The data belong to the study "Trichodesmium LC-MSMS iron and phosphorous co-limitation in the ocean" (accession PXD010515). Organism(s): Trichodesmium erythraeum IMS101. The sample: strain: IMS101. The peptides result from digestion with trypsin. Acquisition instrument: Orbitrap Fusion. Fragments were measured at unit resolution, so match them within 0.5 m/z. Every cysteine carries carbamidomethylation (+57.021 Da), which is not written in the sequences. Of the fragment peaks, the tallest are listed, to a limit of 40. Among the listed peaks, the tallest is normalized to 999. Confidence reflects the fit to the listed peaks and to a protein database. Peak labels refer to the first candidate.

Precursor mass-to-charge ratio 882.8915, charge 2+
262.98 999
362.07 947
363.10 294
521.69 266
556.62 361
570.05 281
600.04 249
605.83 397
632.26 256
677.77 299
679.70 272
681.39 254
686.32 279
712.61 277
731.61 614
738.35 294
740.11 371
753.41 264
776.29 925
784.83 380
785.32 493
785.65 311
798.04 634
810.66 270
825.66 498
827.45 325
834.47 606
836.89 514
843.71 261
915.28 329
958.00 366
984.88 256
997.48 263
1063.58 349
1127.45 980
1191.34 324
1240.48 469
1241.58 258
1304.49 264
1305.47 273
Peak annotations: 262.98 b_2 | 362.07 b_3 | 363.10 b_3 M+1 | 686.32 y_6 | 825.66 y_15^2 | 1191.34 y_11 | 1304.49 y_12 | 1305.47 b_12-18
Interpretation: DM(ox)VVLGVSM(ox)DDEASHK
Confidence: highly likely, 90%
Mods: oxidation on M2 and oxidation on M9; Share of listed intensity explained: 24%; Taxon: Trichodesmium erythraeum; Order taken from the database: G6-D10, D11-K16